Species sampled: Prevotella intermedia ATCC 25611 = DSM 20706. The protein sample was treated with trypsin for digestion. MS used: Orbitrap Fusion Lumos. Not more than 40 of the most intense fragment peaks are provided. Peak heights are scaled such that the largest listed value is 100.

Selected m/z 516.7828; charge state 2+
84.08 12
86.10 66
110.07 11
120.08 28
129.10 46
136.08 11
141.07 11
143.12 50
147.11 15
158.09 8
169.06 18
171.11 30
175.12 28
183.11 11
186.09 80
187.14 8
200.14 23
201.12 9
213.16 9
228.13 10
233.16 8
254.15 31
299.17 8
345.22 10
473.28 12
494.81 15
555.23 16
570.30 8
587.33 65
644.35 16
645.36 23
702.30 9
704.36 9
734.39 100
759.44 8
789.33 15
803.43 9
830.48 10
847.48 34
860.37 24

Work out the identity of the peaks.
175.12 (y1); 345.22 (y3); 473.28 (y4); 587.33 (y5); 734.39 (y6); 847.48 (y7); 186.09 (b2); 299.17 (b3); 570.30 (y5-17); 169.06 (b2-17); 158.09 (a2); 200.14 (NI-28 internal); 228.13 (NI internal); 86.10 (Imm-L/I); 120.08 (Imm-F)

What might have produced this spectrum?
- ANIFNQGIR	99%
Probably mixed in: GIASFGYC(cam)R, charge 2, m/z 515.74; its peaks: 171.11 (b2); 555.23 (y4); 702.30 (y5); 789.33 (y6); 860.37 (y7)